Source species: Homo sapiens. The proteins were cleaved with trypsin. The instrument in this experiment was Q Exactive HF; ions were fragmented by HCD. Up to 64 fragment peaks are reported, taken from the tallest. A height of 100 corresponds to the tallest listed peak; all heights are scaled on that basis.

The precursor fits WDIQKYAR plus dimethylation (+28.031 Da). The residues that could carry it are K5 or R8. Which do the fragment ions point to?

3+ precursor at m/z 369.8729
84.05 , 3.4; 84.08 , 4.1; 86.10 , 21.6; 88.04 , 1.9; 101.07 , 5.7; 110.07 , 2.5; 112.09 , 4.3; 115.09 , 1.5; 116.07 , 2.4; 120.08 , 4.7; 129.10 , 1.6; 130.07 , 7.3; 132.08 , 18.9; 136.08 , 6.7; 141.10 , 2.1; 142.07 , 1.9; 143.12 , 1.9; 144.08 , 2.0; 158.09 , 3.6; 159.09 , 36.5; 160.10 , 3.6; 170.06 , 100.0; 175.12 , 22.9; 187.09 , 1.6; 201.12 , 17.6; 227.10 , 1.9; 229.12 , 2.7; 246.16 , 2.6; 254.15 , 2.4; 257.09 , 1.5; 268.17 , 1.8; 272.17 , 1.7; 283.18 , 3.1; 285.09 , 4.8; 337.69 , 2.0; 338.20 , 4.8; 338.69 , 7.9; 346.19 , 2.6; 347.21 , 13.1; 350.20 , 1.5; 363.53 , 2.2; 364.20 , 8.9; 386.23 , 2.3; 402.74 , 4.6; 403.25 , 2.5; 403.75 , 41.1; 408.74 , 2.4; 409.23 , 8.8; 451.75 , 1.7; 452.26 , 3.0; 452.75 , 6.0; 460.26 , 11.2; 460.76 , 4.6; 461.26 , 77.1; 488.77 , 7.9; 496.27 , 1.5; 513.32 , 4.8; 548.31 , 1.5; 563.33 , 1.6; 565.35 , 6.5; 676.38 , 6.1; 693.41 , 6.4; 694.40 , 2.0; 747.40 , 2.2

K5, not R8, is consistent with y1 at 175.12, y2 at 246.16 and y3 at 409.23. The modification is located at K5, i.e. WDIQK[+28.0313]YAR.

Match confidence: good, 90%
Peak annotations: 84.05 [immonium Q-NH3] | 86.10 [immonium L/I] | 88.04 [immonium D] | 101.07 [immonium Q] | 112.09 [immonium R-NH3] | 136.08 [immonium Y] | 158.09 [y1-NH3] | 159.09 [immonium W] | 175.12 [y1] | 246.16 [y2] | 283.18 [y4 2+] | 338.69 [y5-NH3 2+] | 347.21 [y5 2+] | 350.20 [b5 2+] | 364.20 [precursor-NH3 3+] | 403.75 [y6 2+] | 409.23 [y3] | 452.26 [y7-H2O 2+] | 452.75 [y7-NH3 2+] | 461.26 [y7 2+] | 565.35 [y4] | 676.38 [y5-NH3] | 693.41 [y5]